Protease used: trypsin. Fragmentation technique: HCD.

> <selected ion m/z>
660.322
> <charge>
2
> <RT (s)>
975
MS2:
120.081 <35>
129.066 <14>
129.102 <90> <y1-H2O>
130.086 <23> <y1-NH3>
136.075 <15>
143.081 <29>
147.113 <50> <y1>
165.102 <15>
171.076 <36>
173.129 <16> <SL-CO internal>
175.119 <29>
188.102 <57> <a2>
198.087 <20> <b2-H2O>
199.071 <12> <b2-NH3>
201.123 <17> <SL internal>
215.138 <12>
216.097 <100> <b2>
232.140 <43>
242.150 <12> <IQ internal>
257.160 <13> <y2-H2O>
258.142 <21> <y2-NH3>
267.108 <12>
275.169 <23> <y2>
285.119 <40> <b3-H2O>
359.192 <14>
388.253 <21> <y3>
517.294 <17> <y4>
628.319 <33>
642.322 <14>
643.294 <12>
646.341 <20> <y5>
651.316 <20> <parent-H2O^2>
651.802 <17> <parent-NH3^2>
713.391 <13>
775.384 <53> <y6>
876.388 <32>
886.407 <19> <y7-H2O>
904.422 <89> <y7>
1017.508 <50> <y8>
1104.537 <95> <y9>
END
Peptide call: NTSLEEEEIQK (firm, 99%)
Modified residues: none
Formula: C54H90N14O24
Residues the ladder does not order: N1-T2